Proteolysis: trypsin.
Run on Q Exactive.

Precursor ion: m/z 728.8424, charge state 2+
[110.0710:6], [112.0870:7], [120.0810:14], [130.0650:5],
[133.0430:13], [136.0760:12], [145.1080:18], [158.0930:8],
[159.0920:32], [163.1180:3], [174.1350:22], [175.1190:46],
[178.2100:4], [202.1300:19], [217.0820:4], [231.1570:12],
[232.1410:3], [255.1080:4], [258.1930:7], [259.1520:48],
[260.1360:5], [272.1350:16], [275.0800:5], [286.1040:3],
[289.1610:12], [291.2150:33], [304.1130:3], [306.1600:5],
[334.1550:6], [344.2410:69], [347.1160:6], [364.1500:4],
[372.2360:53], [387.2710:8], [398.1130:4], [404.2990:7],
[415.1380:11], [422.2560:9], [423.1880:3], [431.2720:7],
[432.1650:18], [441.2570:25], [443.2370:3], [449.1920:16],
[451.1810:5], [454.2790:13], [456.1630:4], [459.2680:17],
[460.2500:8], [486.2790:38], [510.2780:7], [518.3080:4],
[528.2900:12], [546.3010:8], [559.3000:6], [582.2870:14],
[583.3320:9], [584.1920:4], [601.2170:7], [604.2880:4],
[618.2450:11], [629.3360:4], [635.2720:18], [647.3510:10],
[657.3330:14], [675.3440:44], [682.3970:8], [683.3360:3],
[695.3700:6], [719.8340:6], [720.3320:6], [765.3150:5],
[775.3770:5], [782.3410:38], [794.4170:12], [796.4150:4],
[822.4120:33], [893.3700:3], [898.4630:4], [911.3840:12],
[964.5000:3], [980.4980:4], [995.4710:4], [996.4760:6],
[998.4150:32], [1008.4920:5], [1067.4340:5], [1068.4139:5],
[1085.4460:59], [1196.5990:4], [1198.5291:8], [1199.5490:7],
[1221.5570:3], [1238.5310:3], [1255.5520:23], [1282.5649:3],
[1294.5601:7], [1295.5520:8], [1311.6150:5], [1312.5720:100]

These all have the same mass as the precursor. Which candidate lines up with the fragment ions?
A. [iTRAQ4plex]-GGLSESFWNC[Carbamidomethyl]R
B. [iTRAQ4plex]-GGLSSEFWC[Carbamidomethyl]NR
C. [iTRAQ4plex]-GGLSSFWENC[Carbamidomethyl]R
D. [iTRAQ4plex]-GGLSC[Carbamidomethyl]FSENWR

Choice B ([iTRAQ4plex]-GGLSSEFWC[Carbamidomethyl]NR). Per candidate, the matched b and y ions number 16 for A, 19 for B, 14 for C and 11 for D.

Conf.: 99%
Assigned peaks:
m/z 175.1190: y1
m/z 289.1610: y2
m/z 449.1920: y3
m/z 635.2720: y4
m/z 782.3410: y5
m/z 911.3840: y6
m/z 998.4150: y7
m/z 1085.4460: y8
m/z 1198.5291: y9
m/z 1255.5520: y10
m/z 202.1300: b1
m/z 259.1520: b2
m/z 372.2360: b3
m/z 459.2680: b4
m/z 546.3010: b5
m/z 675.3440: b6
m/z 822.4120: b7
m/z 1008.4920: b8
m/z 1282.5649: b10
m/z 158.0930: y1-NH3
m/z 272.1350: y2-NH3
m/z 432.1650: y3-NH3
m/z 618.2450: y4-NH3
m/z 765.3150: y5-NH3
m/z 893.3700: y6-H2O
m/z 1067.4340: y8-H2O
m/z 1068.4139: y8-NH3
m/z 1238.5310: y10-NH3
m/z 441.2570: b4-H2O
m/z 528.2900: b5-H2O
m/z 657.3330: b6-H2O
m/z 174.1350: a1
m/z 231.1570: a2
m/z 344.2410: a3
m/z 431.2720: a4
m/z 518.3080: a5
m/z 647.3510: a6
m/z 794.4170: a7
m/z 980.4980: a8
m/z 719.8340: precursor-H2O++
m/z 720.3320: precursor-NH3++
m/z 217.0820: internal-SE
m/z 275.0800: internal-C[Carbamidomethyl]N
m/z 286.1040: internal-SSE-H2O
m/z 304.1130: internal-SSE
m/z 306.1600: internal-FW-CO
m/z 334.1550: internal-FW
m/z 347.1160: internal-WC[Carbamidomethyl]
m/z 364.1500: internal-SEF
m/z 451.1810: internal-SSEF
m/z 112.0870: Imm-R-NH3
m/z 120.0810: Imm-F
m/z 133.0430: Imm-C(cam)
m/z 159.0920: Imm-W
m/z 145.1080: cleaved tag